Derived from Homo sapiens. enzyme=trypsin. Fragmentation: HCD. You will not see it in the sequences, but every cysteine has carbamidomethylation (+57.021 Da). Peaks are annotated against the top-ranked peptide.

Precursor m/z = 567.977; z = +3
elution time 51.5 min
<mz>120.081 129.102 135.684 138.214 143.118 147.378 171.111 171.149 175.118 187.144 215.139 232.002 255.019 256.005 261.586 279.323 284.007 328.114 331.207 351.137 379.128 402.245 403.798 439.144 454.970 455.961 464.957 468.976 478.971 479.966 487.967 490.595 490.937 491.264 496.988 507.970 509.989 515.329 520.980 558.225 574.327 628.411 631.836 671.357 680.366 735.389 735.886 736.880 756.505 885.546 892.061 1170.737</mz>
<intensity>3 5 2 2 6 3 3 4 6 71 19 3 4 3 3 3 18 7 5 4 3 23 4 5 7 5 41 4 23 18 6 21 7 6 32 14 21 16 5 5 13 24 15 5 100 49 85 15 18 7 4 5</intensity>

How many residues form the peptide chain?
The peptide is 15 residues long.

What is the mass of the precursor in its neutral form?
1700.909 Da, from (m/z − 1.00728) × 3.

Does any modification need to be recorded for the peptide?
Nope.

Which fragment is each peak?
175.118 = y1+ +R; 331.207 = y3+ +GV; 402.245 = y4+ +A; 515.329 = y5+ +L; 628.411 = y6+ +L; 756.505 = y7+ +K; 885.546 = y8+ +E; 574.327 = y10++ +DF; 631.836 = y11++ +D; 680.366 = y12++ +P; 215.139 = b2+ +TL; 671.357 = y12-H2O++; 735.389 = y13-H2O++; 735.886 = y13-NH3++; 187.144 = a2+; 328.114 = PDD internal; 120.081 = immonium F

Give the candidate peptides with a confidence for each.
TLQPDDFEKLLAGVR
Confidence in the match: confident

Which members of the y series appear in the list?
y1, y3, y4, y5, y6, y7, y8, y10, y11 and y12.

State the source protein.
Alpha-protein kinase 1 (ALPK1, Q96QP1), residues 974 to 988.

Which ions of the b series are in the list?
b2.

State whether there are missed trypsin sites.
Uncut after K9; total 1.